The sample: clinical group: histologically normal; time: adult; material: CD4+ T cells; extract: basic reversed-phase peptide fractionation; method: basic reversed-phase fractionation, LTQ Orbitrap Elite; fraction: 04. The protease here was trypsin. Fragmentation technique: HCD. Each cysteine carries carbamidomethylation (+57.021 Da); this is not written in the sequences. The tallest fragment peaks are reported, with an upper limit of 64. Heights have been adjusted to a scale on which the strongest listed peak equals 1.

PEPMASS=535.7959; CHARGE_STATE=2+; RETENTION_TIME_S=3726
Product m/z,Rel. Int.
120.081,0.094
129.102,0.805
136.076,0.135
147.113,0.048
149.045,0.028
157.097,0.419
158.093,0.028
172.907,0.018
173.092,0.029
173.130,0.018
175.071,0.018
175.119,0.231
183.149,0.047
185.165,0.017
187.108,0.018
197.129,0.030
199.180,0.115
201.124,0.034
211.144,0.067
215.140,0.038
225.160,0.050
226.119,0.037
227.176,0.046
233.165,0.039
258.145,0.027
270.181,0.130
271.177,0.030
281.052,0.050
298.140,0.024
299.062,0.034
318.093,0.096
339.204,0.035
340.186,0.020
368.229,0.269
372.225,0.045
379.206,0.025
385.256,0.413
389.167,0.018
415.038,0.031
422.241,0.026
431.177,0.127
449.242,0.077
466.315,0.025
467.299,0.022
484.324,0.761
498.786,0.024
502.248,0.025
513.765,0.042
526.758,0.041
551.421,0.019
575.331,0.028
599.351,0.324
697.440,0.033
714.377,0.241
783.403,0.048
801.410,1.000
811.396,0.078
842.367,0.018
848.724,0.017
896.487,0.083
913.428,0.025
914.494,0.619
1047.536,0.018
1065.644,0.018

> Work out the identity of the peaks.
{"175.119": "y1", "385.256": "y3", "484.324": "y4", "599.351": "y5", "714.377": "y6", "801.410": "y7", "914.494": "y8", "157.097": "b1", "270.181": "b2", "158.093": "y1-NH3", "271.177": "y2-NH3", "368.229": "y3-NH3", "466.315": "y4-H2O", "467.299": "y4-NH3", "449.242": "y8-NH3^2+", "339.204": "b3-H2O", "129.102": "a1", "173.130": "LS-CO internal", "183.149": "PI-CO internal", "197.129": "VP internal", "201.124": "LS internal", "211.144": "PI internal", "318.093": "SDD internal", "431.177": "LSDD internal"}

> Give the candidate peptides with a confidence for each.
[Carbamyl]-ILSDDVPIR
Confidence: 99%

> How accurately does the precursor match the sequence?
m/z (calc) = 535.7957; error = +0.4 ppm.

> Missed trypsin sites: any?
None present.

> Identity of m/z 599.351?
m/z 599.351 is due to y5, that is, the last 5 residues (DVPIR), charge 1+.